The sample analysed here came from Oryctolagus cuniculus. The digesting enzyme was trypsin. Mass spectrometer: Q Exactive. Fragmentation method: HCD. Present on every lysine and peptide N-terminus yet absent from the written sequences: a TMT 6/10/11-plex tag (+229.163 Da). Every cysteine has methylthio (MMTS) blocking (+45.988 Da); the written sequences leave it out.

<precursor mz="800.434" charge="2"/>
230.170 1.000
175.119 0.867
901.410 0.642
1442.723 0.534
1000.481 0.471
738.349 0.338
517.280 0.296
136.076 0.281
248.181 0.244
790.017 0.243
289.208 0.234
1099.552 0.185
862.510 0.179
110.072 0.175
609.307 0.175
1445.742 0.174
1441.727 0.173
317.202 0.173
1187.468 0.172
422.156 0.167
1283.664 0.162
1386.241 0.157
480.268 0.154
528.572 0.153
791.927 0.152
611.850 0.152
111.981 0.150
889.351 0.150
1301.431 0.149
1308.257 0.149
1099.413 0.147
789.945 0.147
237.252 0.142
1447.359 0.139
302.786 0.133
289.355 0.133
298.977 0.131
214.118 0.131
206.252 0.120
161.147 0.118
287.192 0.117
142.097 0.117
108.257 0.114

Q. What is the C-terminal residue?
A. R = arginine.

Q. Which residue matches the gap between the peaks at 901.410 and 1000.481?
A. The step is 99.071; valine (V) has residue mass 99.068 and matches it.

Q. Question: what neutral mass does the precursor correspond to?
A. 1598.853 Da, from (m/z − 1.00728) × 2.

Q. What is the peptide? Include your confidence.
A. SYEEYVVNIVR
Estimated confidence: very strong

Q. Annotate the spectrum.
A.
136.08,immonium Y
175.12,y1
214.12,internal VN
230.17,tag ion
289.21,a1
317.20,b1
422.16,internal YEE
480.27,b2
609.31,b3
738.35,b4
862.51,y7
901.41,b5
1000.48,b6
1099.55,b7
1283.66,y10

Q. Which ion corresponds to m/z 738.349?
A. The ion b4 gives the peak at m/z 738.349; it corresponds to the first 4 residues (SYEE), charge 1+.

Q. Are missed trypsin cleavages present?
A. None were missed.